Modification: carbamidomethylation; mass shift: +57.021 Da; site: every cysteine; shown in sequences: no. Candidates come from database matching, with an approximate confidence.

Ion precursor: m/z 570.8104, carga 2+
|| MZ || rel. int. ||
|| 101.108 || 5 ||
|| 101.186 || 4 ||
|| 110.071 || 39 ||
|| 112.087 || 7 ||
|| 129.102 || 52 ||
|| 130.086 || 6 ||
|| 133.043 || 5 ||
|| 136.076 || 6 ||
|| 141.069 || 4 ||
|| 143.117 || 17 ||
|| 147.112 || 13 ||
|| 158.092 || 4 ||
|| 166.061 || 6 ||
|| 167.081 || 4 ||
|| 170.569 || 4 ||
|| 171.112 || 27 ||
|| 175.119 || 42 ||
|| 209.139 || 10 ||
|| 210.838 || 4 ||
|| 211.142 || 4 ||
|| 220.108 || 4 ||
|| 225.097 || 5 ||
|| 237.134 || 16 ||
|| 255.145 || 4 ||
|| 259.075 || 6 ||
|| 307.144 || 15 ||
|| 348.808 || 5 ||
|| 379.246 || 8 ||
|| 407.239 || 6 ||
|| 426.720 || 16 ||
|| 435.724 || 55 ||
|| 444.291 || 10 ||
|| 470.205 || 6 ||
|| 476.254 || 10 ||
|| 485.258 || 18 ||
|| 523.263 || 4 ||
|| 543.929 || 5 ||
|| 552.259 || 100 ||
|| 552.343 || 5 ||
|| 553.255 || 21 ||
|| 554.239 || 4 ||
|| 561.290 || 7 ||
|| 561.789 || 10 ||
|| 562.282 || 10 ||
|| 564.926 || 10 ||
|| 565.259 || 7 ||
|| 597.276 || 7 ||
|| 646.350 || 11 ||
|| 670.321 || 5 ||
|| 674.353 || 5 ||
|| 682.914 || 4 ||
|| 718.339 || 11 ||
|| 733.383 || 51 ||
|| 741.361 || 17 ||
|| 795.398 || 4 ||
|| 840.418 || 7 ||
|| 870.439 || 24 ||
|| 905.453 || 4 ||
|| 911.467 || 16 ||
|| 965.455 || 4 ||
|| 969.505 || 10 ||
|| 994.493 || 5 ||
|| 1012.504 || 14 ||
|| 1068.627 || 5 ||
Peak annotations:
147.112 y1
307.144 y2
470.205 y3
670.321 y5
741.361 y6
840.418 y7
911.467 y8
1012.504 y9
994.493 b9
129.102 y1-H2O
130.086 y1-NH3
553.255 y4-H2O
552.343 b6-H2O
101.108 a1
133.043 C(cam) immonium
136.076 Y immonium
Call: KTAVAVTYCK
ID confidence: 0.99
Elemental formula: C50H85N13O15S; Monoisotopic mass: 1139.6009 Da; Explained intensity: 24%; Bonds covered: 8 of 9; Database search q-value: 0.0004; Order not shown by the fragments: V6-T7

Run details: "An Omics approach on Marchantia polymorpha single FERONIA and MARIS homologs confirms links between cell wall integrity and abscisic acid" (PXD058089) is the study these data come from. The sample was prepared from Marchantia polymorpha. Conditions of this sample: run type: fraction series; material: thallus with rhizoids; pooled conditions: Tak-1, Tak-2, Mpfer-1, Mpmri-1; extract: strong cation exchange fractionation; fraction: SCX fraction 8. Cleaved with trypsin. Instrument = Q Exactive Plus; fragmentation = HCD.